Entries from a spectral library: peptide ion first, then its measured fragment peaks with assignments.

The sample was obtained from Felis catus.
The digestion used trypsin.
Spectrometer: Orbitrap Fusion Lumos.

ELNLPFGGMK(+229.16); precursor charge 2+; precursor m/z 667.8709
101.070(1)
102.054(5) = a1
107.503(1)
110.071(4)
110.141(1)
110.172(1)
113.353(2)
120.080(7) = immonium F
121.782(1)
133.042(2)
136.075(7)
141.178(2)
146.379(2)
164.693(2)
175.156(2)
183.112(2)
188.449(2)
189.439(2)
196.324(2)
197.127(12)
200.139(5) = internal LN-CO
215.138(12) = a2
217.133(11) = internal PF-CO
225.122(13) = b2-H2O
227.101(2)
228.133(8) = internal LN
229.166(3)
230.169(27) = whole tag
236.992(2)
243.133(15) = b2
245.127(3) = internal PF
339.165(33) = b3-H2O
357.176(27) = b3
359.171(2) = internal PFGG
376.275(25) = y1
384.715(3) = y5++
403.380(2)
429.262(3)
433.242(10) = y6++
435.776(3)
447.311(3)
452.249(2) = b4-H2O
470.261(3) = b4
473.327(10)
475.339(2)
489.359(2)
504.766(3)
507.315(6) = y2
517.316(4)
521.246(2)
542.351(3)
556.354(2)
564.336(10) = y3
566.753(3)
582.363(3)
621.357(36) = y4
677.439(3)
708.356(3)
758.738(3)
768.424(21) = y5
806.296(2)
847.469(3)
865.477(100) = y6
978.559(4) = y7
1092.610(2) = y8
Confidence: 99%

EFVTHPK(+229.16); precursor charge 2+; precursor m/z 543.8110
110.071(12) = immonium H
120.080(2) = immonium F
158.092(2)
167.092(1)
175.118(3)
195.087(1)
201.122(1)
211.118(2)
222.087(1)
230.170(11) = whole tag
239.113(4)
248.180(3)
249.123(5) = a2
259.108(2) = b2-H2O
277.117(6) = b2
287.686(1)
296.692(1)
305.697(6)
316.204(2)
330.181(1)
338.182(1) = internal VTH
356.221(2) = y4++
358.175(1) = b3-H2O
367.228(2)
369.154(1)
376.186(2) = b3
376.275(11) = y1
405.753(2) = y5++
424.229(1)
430.732(2)
437.740(1)
438.199(1)
459.222(2) = b4-H2O
463.305(2)
467.240(1)
467.742(6)
468.220(5)
473.327(59) = y2
474.750(5)
487.307(1)
502.753(1)
504.333(3)
511.259(5)
511.759(100)
522.299(2)
534.803(3) = precursor-H2O++
534.838(2)
535.224(1)
536.247(2)
551.261(1)
552.250(4)
568.287(2)
586.297(2) = a5
596.280(1) = b5-H2O
610.386(4) = y3
614.288(1) = b5
633.356(1)
651.401(4)
693.412(2)
704.350(1)
710.314(2)
711.430(5) = y4
719.445(2)
720.451(3)
857.508(2)
864.383(4)
867.391(2)
868.388(3)
928.543(5)
931.553(3)
Confidence: 98%